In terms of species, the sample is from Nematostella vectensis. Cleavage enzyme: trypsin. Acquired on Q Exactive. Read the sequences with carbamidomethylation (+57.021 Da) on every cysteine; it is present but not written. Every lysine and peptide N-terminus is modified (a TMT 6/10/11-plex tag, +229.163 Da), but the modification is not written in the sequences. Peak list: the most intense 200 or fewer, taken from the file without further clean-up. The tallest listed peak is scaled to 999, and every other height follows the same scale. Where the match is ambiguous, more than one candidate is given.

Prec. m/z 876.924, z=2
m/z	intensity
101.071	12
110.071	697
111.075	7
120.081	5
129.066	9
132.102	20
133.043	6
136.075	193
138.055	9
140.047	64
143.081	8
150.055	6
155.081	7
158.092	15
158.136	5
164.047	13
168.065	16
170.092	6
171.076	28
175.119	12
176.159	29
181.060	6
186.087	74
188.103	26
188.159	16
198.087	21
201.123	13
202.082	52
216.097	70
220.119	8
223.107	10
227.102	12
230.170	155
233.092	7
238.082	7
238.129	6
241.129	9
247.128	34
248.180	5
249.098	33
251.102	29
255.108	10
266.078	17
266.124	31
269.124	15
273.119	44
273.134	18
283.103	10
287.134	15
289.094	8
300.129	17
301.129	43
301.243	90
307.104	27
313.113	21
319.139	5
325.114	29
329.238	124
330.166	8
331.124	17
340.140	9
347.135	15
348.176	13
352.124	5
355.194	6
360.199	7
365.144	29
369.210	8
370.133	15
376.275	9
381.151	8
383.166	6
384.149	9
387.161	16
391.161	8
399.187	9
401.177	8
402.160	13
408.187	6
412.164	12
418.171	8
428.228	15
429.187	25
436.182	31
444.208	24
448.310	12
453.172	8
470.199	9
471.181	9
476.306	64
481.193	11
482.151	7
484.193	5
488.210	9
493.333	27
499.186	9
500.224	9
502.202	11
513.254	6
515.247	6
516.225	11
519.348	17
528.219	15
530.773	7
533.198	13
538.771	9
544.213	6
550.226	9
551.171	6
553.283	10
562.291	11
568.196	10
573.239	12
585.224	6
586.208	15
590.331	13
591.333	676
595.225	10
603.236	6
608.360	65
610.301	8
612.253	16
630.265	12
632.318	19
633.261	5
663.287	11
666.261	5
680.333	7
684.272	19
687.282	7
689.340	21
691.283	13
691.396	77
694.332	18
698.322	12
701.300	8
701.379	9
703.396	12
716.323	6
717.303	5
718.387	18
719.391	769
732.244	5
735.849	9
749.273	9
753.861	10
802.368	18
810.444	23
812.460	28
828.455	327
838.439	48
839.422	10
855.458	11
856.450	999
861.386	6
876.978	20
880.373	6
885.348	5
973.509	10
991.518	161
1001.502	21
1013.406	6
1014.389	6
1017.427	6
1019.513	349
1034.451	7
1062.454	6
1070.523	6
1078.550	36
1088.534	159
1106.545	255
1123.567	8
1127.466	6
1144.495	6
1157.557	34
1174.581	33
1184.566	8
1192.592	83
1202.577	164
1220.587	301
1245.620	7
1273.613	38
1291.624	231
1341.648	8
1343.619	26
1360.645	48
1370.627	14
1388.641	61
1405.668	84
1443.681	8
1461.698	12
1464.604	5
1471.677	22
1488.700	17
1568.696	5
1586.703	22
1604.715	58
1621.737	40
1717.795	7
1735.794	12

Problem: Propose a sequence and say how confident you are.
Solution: VFDQHYSNANTDI
Assignment confidence: very high, 99%
Alternatives: none

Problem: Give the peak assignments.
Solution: imm Q (101.071); imm H (110.071); imm H isotope (111.075); imm F (120.081); y1 (132.102); imm Y (136.075); NA-CO internal (158.092); NA internal (186.087); NT-CO internal (188.103); NT-H2O internal (198.087); SN internal (202.082); NT internal (216.097); YS-CO internal (223.107); whole tag (230.170); YS-H2O internal (233.092); QH-CO internal (238.129); y2 (247.128); YS internal (251.102); SNA-H2O internal (255.108); QH internal (266.124); ANT-H2O internal (269.124); SNA internal (273.119); HY-CO internal (273.134); ANT internal (287.134); NAN internal (300.129); HY internal (301.129); a1 (301.243); NTD-H2O internal (313.113); b1 (329.238); y3-H2O (330.166); NTD internal (331.124); YSN-H2O internal (347.135); y3 (348.176); YSN internal (365.144); DQH internal (381.151); SNAN internal (387.161); FDQ internal (391.161); NANT internal (401.177); ANTD internal (402.160); QHY internal (429.187); YSNA internal (436.182); y4-H2O (444.208); a2 (448.310); b2 (476.306); HYSN internal (502.202); y5-H2O (515.247); y5-NH3 (516.225); FDQH internal (528.219); DQHY internal (544.213); y10-NH3 2+ (573.239); b3 (591.333); a4 (691.396); b10-H2O 2+ (694.332); b4-H2O (701.379); y7-H2O (716.323); y7-NH3 (717.303); b4 (719.391); b11 2+ (753.861); b12-H2O 2+ (802.368); a5 (828.455); b5-H2O (838.439); b5-NH3 (839.422); b5 (856.450); y8-NH3 (880.373); a6 (991.518); b6-H2O (1001.502); y9-NH3 (1017.427); b6 (1019.513); y9 (1034.451); a7 (1078.550); b7-H2O (1088.534); b7 (1106.545); y10-H2O (1144.495); a8 (1192.592); b8-H2O (1202.577); b8 (1220.587); b9-H2O (1273.613); b9 (1291.624); b10-NH3 (1388.641); b10 (1405.668); b11-H2O (1488.700); b12-NH3 (1604.715); b12 (1621.737)

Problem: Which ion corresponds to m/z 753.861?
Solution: The peak at m/z 753.861 is b11 2+: the first 11 residues (VFDQHYSNANT), charge 2+.

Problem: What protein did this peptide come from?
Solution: Succinate--CoA ligase [ADP/GDP-forming] subunit alpha, mitochondrial (NEMVEDRAFT_v1g246109, A7SLY9), residues 319 to 331.

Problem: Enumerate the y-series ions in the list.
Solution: y1, y2, y3 and y9.